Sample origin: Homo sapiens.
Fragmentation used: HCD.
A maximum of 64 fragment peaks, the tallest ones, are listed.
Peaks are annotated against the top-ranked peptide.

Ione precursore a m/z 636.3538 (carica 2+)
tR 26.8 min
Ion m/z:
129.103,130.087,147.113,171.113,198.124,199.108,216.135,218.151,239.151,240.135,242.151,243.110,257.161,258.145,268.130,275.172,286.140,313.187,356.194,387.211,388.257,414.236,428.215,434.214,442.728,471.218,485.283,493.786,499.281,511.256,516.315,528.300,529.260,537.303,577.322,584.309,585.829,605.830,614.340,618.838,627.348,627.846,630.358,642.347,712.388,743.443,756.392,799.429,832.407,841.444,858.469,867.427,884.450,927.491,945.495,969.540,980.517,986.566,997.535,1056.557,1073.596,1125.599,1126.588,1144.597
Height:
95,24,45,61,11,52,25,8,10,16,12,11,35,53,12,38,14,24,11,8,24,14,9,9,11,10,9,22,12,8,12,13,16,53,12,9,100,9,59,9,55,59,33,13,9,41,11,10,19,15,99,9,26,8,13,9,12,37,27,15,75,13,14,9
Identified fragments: y(1)-H2O 129.10, y(1)-NH3 130.09, y(1) 147.11, a(2) 171.11, int(SK-H2O) 198.12, b(2) 199.11, int(SK) 216.14, int(QL) 242.15, int(NQ) 243.11, y(2)-H2O 257.16, a(3) 258.15, b(3)-H2O 268.13, y(2) 275.17, b(3) 286.14, int(PSK) 313.19, int(INQ) 356.19, y(3) 388.26, b(4) 414.24, int(PSKD) 428.22, b(8)-NH3++ 434.21, b(8)++ 442.73, int(DINQ) 471.22, y(8)++ 493.79, b(5)-H2O 511.26, y(4) 516.32, y(9)-H2O++ 528.30, b(5) 529.26, y(9)++ 537.30, y(10)-NH3++ 577.32, y(10)++ 585.83, precursor-H2O++ 627.35, precursor-NH3++ 627.85, y(5) 630.36, b(6) 642.35, y(6) 743.44, b(7) 756.39, y(7)-NH3 841.44, y(7) 858.47, b(8)-NH3 867.43, b(8) 884.45, y(8)-NH3 969.54, y(8) 986.57, b(9) 997.54, y(9) 1073.60, b(10) 1125.60
Proposed peptide: TPSKDINQLQK - 0.99
Modified residues: none
Formula: C54H94N16O19
Intensity explained: 84%
Bonds covered: 10 of 10
From protein: Villin-like protein (VILL, O15195)
Organism: Homo sapiens
Residues the ladder does not order: none